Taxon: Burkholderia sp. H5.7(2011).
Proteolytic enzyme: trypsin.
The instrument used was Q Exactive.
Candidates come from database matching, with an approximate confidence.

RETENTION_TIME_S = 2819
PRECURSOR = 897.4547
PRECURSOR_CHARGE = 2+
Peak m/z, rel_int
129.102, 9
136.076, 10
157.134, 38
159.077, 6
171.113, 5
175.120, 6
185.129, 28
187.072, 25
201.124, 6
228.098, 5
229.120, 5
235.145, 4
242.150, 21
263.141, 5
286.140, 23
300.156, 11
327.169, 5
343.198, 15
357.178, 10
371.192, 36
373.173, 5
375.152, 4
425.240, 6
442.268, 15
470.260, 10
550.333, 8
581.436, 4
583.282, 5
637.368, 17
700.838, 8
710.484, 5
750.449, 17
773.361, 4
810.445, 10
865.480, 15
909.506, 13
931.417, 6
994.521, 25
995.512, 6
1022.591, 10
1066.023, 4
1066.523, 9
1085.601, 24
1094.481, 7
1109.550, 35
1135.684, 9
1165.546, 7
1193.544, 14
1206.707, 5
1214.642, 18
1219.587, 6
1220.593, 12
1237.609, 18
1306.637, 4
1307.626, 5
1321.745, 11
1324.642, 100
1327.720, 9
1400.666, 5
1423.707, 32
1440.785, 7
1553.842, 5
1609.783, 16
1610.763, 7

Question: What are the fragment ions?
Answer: 550.333 is y(4) | 637.368 is y(5) +S | 750.449 is y(6) +L | 865.480 is y(7) +D | 994.521 is y(8) +E | 1109.550 is y(9) +D | 1237.609 is y(10) +Q | 1324.642 is y(11) +S | 1423.707 is y(12) +V | 1609.783 is y(14) +GE | 185.129 is b(2) +AL | 242.150 is b(3) +G | 371.192 is b(4) +E | 470.260 is b(5) +V | 1400.666 is b(13) | 700.838 is b(13)++ | 1219.587 is y(10)-H2O | 1306.637 is y(11)-H2O | 773.361 is b(14)-H2O++ | 157.134 is a(2) | 343.198 is a(4) | 442.268 is a(5) | 159.077 is int(GE-CO) | 171.113 is int(LG) | 187.072 is int(GE) | 201.124 is int(LS) | 229.120 is int(EV) | 235.145 is int(YV-CO) | 263.141 is int(YV) | 286.140 is int(GEV) | 300.156 is int(LGE) | 373.173 is int(GEVS) | 136.076 is imm(Y)

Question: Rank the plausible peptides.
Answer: ALGEVSQDEDLSRYVL
ID confidence: 99%
Alternatives: -

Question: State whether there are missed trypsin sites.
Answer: 1 skipped, after R13.

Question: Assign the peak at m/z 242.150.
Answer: The signal at m/z 242.150 corresponds to b(3), namely the first 3 residues (ALG), charge 1+.

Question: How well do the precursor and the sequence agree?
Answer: Expected m/z 897.4494; deviation +5.9 ppm.